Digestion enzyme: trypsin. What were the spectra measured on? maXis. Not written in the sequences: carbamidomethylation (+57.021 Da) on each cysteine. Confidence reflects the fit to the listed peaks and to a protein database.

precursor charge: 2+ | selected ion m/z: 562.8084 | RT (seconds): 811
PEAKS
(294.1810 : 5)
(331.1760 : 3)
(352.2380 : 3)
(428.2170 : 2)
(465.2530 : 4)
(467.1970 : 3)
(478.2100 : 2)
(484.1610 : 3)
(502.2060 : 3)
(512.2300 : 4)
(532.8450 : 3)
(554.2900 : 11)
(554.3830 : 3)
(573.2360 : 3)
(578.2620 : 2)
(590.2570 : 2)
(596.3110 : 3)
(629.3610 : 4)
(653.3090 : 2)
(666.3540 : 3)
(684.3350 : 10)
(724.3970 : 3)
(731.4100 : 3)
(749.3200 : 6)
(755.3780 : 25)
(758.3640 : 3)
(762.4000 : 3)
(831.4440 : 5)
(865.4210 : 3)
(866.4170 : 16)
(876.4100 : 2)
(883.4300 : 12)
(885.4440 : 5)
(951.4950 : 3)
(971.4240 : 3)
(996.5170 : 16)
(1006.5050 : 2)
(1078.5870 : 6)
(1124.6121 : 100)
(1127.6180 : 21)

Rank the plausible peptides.
- KIQASTMAFK: 0.99

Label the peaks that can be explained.
ion	m/z
p	1124.61
y7	755.38
y9	996.52
y8-17	866.42
y8	883.43
p-17^2	554.29
y6	684.34
b8	831.44
y2	294.18
b6	629.36
b3-18	352.24
y8-18	865.42

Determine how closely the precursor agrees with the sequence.
m/z (calc) = 562.8103; error = -3.3 ppm.

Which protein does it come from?
Transgelin-2 (TAGLN2, P37802), residues 79 to 88.

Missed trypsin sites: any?
Count: 1. Location: after K1.